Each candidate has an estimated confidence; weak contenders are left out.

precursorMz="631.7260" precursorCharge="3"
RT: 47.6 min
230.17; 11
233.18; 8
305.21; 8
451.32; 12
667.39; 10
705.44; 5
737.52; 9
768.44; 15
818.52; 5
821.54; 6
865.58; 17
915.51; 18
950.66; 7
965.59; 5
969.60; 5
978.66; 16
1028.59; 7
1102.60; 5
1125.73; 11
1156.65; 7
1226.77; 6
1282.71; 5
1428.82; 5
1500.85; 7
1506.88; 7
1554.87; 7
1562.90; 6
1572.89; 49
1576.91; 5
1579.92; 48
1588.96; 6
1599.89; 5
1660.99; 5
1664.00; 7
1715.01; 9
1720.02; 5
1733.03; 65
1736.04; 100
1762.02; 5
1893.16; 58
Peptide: (+304.21)-K(+304.21)QIFTSEK(+304.21)
Conf.: very high, 99%
Elemental formula: C68[13C]21H148N14[15N]6O23 | Calculated monoisotopic mass: 1892.1553 Da | Precursor mass error: +0.5 ppm | Protein: Stalled ribosome sensor GCN1 (Gcn1, F1LRI5) | Location: 522-529 | Species: Rattus norvegicus | Neutral mass: 1892.156 Da
Ion assignments:
230.17; 11 [?]
233.18; 8 [?]
305.21; 8 [cleaved tag]
451.32; 12 [y1]
667.39; 10 [y3]
705.44; 5 [?]
737.52; 9 [b1]
768.44; 15 [y4]
818.52; 5 [?]
821.54; 6 [?]
865.58; 17 [b2]
915.51; 18 [y5]
950.66; 7 [a3]
965.59; 5 [?]
969.60; 5 [?]
978.66; 16 [b3]
1028.59; 7 [y6]
1102.60; 5 [?]
1125.73; 11 [b4]
1156.65; 7 [y7]
1226.77; 6 [b5]
1282.71; 5 [?]
1428.82; 5 [?]
1500.85; 7 [?]
1506.88; 7 [?]
1554.87; 7 [?]
1562.90; 6 [?]
1572.89; 49 [?]
1576.91; 5 [?]
1579.92; 48 [?]
1588.96; 6 [?]
1599.89; 5 [?]
1660.99; 5 [?]
1664.00; 7 [?]
1715.01; 9 [?]
1720.02; 5 [?]
1733.03; 65 [?]
1736.04; 100 [?]
1762.02; 5 [?]
1893.16; 58 [parent]

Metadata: The sample derives from Rattus norvegicus. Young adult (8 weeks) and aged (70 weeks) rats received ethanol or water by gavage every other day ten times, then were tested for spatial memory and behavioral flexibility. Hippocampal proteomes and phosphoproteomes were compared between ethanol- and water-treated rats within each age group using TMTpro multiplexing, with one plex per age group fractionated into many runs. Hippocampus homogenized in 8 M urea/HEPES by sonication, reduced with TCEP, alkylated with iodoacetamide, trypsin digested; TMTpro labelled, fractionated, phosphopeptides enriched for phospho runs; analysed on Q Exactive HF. Experimental condition: material: hippocampus; time: aged (70 weeks old at start); tmt mix: ethanol gavage and water gavage rats; fraction: 5. Protein cleavage by trypsin. MS instrument: Q Exactive HF.